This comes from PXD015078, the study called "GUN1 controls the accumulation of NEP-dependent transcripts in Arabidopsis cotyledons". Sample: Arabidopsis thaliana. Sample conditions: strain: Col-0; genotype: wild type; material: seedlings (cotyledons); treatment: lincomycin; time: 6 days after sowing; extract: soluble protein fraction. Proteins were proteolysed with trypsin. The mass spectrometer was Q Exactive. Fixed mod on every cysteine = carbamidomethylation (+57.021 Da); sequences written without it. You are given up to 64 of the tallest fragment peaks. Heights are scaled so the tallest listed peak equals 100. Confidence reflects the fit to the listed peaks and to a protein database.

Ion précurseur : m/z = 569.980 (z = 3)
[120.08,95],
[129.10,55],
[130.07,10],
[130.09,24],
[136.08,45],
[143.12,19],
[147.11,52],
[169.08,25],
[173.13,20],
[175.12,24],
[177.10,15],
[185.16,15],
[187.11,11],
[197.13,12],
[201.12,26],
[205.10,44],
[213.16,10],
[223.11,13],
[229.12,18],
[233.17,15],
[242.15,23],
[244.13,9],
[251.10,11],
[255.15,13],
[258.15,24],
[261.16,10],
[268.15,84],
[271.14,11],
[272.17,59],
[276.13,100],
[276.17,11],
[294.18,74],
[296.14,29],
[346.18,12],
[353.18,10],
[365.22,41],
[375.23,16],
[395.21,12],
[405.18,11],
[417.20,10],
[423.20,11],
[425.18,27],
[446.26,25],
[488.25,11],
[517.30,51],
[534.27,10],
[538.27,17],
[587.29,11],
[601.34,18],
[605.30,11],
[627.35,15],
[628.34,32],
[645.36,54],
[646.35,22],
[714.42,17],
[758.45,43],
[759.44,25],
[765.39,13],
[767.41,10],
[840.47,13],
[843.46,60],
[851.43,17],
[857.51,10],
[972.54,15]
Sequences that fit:
1. ISYATSLDVLQAAVEK (confidence 99%)
Modifications: none
Molecular formula: C76H126N18O26
Calculated mass: 1706.9091 Da
Bonds covered: 9 of 15
Precursor neutral mass: 1706.918 Da
Identified fragments: 129.10 is y1-H2O+ | 130.07 is y2-NH3++ | 130.09 is y1-NH3+ | 136.08 is immonium Y | 147.11 is y1+ | 173.13 is a2+ | 201.12 is b2+ | 242.15 is internal-AAV | 258.15 is y2-H2O+ | 271.14 is internal-QAA | 346.18 is b3-H2O+ | 375.23 is y3+ | 446.26 is y4+ | 517.30 is y5+ | 605.30 is b6-H2O+ | 627.35 is y6-H2O+ | 628.34 is y6-NH3+ | 645.36 is y6+ | 758.45 is y7+ | 851.43 is b8+ | 857.51 is y8+ | 972.54 is y9+